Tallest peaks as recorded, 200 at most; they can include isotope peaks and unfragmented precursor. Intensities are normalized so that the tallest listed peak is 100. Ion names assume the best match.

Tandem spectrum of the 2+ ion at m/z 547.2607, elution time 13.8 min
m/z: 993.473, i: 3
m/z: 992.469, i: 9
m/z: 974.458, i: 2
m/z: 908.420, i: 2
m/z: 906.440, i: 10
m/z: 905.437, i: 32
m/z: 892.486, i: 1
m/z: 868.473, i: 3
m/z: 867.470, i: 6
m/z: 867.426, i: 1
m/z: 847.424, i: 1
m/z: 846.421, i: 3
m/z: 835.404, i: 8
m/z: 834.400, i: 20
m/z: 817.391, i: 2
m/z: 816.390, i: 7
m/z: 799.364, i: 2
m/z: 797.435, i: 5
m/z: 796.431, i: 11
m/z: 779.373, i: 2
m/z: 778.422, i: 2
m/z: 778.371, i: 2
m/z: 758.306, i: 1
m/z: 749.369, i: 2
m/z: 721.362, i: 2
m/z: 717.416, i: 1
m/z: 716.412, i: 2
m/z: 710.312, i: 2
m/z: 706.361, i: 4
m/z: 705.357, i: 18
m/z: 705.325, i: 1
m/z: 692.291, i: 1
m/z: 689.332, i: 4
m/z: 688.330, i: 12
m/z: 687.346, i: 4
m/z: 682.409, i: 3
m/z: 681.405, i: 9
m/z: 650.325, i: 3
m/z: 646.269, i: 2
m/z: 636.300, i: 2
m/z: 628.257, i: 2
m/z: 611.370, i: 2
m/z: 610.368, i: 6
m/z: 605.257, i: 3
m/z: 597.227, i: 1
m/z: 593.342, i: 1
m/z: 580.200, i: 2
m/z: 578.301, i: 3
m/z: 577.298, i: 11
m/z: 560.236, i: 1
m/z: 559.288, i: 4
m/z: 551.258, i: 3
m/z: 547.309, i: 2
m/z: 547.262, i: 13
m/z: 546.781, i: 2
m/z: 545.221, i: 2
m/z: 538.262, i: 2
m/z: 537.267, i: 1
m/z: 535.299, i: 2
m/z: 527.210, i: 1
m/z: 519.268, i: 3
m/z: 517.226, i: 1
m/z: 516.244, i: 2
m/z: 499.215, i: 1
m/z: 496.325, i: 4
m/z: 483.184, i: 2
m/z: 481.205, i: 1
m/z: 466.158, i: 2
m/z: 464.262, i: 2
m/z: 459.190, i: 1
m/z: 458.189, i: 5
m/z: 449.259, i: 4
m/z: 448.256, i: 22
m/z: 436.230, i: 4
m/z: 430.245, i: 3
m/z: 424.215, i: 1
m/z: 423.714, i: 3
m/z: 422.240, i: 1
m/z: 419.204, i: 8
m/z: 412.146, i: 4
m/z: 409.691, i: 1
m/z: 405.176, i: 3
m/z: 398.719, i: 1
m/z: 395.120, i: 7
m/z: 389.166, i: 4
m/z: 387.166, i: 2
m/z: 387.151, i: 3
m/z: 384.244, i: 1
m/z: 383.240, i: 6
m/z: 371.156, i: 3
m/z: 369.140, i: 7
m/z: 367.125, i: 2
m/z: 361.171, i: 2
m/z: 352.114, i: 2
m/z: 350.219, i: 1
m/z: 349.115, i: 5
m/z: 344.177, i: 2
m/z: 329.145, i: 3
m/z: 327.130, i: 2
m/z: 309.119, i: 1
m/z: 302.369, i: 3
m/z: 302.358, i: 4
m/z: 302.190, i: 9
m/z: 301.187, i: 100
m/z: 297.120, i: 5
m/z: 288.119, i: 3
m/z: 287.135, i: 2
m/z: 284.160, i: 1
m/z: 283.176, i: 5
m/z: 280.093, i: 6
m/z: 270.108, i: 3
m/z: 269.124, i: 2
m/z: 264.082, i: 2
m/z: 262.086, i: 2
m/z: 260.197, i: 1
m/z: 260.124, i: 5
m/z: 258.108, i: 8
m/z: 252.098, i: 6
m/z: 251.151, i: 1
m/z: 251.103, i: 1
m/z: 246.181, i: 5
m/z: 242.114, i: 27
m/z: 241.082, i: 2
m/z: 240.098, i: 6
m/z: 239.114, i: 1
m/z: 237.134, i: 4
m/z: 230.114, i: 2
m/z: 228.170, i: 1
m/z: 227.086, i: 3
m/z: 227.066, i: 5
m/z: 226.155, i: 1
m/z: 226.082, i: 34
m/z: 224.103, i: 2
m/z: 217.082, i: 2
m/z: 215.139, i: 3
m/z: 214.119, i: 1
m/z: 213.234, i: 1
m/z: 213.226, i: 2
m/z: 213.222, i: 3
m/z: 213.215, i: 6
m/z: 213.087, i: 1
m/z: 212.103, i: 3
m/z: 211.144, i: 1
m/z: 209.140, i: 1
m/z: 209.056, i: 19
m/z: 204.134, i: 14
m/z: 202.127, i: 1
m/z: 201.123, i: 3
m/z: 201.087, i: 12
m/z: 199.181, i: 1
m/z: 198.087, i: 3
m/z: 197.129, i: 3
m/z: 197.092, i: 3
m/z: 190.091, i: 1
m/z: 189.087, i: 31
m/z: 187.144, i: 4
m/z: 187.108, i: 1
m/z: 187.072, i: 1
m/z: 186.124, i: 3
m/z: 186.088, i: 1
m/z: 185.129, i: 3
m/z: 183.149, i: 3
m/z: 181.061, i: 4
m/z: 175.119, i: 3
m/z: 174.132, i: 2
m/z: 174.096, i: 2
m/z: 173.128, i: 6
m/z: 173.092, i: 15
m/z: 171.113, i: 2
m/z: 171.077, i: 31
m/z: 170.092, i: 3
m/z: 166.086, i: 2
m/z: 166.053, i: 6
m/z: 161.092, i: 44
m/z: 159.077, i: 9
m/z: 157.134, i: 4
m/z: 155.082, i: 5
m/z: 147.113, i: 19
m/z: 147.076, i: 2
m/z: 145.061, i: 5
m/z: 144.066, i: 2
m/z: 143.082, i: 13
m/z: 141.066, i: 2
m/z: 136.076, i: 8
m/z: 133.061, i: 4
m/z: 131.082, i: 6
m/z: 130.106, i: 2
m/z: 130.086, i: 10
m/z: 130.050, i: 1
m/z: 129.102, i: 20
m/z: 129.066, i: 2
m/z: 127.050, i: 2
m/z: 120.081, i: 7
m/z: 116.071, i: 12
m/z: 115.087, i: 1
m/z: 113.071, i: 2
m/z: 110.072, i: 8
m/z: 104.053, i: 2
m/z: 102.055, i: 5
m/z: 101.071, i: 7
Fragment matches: 147.113 = y1 +K | 204.134 = y2 +G | 301.187 = y3 +P | 448.256 = y4 +F | 577.298 = y5 +E | 705.357 = y6 +Q | 834.400 = y7 +E | 905.437 = y8 +A | 992.469 = y9 +S | 189.087 = b2 +TS | 260.124 = b3 +A | 389.166 = b4 +E | 517.226 = b5 +Q | 646.269 = b6 +E | 129.102 = y1-H2O | 130.086 = y1-NH3 | 186.124 = y2-H2O | 187.108 = y2-NH3 | 283.176 = y3-H2O | 284.160 = y3-NH3 | 430.245 = y4-H2O | 559.288 = y5-H2O | 687.346 = y6-H2O | 688.330 = y6-NH3 | 344.177 = y6-H2O^2 | 816.390 = y7-H2O | 974.458 = y9-H2O | 171.077 = b2-H2O | 242.114 = b3-H2O | 371.156 = b4-H2O | 499.215 = b5-H2O | 628.257 = b6-H2O | 161.092 = a2 | 361.171 = a4 | 538.262 = parent-H2O^2 | 547.262 = parent^2 | 131.082 = SA-CO internal | 141.066 = SA-H2O internal | 155.082 = PG internal | 159.077 = SA internal | 173.092 = AE-CO internal | 201.087 = AE internal | 230.114 = EQ-CO internal | 240.098 = EQ-H2O internal | 258.108 = EQ internal | 270.108 = SAE-H2O internal | 288.119 = SAE internal | 329.145 = AEQ internal | 369.140 = EQE-H2O internal | 387.151 = EQE internal | 387.166 = QEF-H2O internal | 405.176 = QEF internal | 458.189 = AEQE internal | 101.071 = imm(Q) | 102.055 = imm(E) | 120.081 = imm(F) | 130.106 = y1-H2O isotope | 174.096 = AE-CO internal isotope | 190.091 = b2 isotope | 302.190 = y3 isotope | 449.259 = y4 isotope | 459.190 = AEQE internal isotope | 578.301 = y5 isotope | 689.332 = y6-NH3 isotope | 706.361 = y6 isotope | 817.391 = y7-H2O isotope | 835.404 = y7 isotope | 906.440 = y8 isotope | 993.473 = y9 isotope
Putative peptide: TSAEQEFPGK, very strong
Mods: none
Theoretical neutral mass: 1092.5088 Da
Error: -1.7 ppm
Backbone bonds with an ion: 9 of 9
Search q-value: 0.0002
Source protein: Glycerol-3-phosphate acyltransferase (plsY, Q5ZT09)
Neutral mass: 1092.507 Da

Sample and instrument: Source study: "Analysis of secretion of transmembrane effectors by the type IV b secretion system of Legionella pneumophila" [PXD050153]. The sample originates from Legionella pneumophila. Digested with trypsin. Note that the data were acquired on Q Exactive with HCD fragmentation.